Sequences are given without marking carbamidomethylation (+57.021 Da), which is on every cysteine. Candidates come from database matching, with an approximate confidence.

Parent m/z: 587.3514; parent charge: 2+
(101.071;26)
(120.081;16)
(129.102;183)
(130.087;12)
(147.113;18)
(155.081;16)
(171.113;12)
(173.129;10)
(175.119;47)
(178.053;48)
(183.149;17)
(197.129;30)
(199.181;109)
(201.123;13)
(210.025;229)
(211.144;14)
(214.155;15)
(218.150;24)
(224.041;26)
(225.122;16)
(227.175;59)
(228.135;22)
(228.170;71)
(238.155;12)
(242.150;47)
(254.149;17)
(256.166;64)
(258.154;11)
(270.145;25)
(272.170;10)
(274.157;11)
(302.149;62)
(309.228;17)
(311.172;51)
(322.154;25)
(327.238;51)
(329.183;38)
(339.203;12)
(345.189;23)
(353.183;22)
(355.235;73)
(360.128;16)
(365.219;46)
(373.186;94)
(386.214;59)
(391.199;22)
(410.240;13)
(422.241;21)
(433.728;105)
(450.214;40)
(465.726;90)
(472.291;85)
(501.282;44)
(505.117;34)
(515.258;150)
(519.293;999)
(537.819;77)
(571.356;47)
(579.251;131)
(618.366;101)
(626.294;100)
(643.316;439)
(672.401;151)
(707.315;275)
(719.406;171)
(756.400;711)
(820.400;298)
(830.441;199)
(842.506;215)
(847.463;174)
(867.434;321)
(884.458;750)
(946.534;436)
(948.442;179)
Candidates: {"VKVQTVPGFAK": "99%"}
Mods: none; Formula: C55H92N14O14; Error: -3.0 ppm; Bond coverage: 10 of 10; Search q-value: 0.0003; From protein: CR057 protein (CHLRE_03g172300v5, Q84X74); Position in protein: 185-195; Precursor neutral mass: 1172.688 Da
Annotated peaks: y1 at 147.113; y2 at 218.150; y3 at 365.219; y4 at 422.241; y5 at 519.293; y6 at 618.366; y7 at 719.406; y8 at 847.463; y9 at 946.534; y10++ at 537.819; b2 at 228.170; b3 at 327.238; y1-H2O at 129.102; y1-NH3 at 130.087; y2-NH3 at 201.123; y8-NH3 at 830.441; b2-NH3 at 211.144; b3-H2O at 309.228; internal-VPG at 254.149; internal-PGF at 302.149; internal-VQT-H2O at 311.172; internal-VQT at 329.183; internal-PGFA at 373.186; Q immonium at 101.071; F immonium at 120.081

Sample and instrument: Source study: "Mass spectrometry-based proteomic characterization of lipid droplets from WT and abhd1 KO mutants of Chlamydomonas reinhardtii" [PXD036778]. The sample analysed here came from Chlamydomonas reinhardtii. Conditions of this sample: material: isolated lipid droplets; treatment: nitrogen starvation; genotype: abhd1-1 knockout. Enzyme: trypsin. Instrument of acquisition: Q Exactive HF.